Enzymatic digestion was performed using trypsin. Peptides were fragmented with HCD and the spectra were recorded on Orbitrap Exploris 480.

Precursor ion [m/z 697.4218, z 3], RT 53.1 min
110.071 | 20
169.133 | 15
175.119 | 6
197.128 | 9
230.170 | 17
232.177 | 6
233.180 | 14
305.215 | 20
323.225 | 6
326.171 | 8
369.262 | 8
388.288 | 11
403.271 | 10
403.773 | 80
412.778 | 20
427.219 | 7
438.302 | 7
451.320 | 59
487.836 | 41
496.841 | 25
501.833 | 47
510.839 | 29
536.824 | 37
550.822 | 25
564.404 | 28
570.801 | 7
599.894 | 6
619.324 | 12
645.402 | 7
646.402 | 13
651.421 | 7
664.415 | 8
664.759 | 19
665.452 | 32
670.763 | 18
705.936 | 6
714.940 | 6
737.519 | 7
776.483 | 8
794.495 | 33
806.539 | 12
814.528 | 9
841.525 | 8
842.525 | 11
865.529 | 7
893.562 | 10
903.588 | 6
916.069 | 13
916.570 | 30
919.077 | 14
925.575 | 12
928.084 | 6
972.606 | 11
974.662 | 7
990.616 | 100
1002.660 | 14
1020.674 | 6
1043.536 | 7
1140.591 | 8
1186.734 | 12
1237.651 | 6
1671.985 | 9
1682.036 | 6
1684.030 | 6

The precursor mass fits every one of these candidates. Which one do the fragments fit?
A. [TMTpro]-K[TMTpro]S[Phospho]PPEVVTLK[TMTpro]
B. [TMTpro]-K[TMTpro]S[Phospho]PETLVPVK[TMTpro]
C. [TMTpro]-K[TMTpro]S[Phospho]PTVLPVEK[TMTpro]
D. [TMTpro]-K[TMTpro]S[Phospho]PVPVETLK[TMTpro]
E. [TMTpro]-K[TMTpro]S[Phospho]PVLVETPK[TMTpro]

[TMTpro]-K[TMTpro]S[Phospho]PVPVETLK[TMTpro] (D).

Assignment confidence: almost certain, 99%
Peaks accounted for:
y1	451.320
y2	564.404
y3	665.452
y4	794.495
y5	893.562
y6	990.616
y8	1186.734
b1	737.519
b1++	369.262
b4++	550.822
y4-H2O	776.483
y6-H2O	972.606
b2-H3PO4	806.539
b2-H3PO4++	403.773
b3-H3PO4	903.588
b4-H3PO4	1002.660
b4-H3PO4++	501.833
b6-H3PO4++	599.894
b7-H3PO4++	664.415
b8-H3PO4++	714.940
prec-H3PO4+++	664.759
int(PV-CO)	169.133
int(PV)	197.128
int(PVE)	326.171
int(PVET)	427.219
intact tag	305.215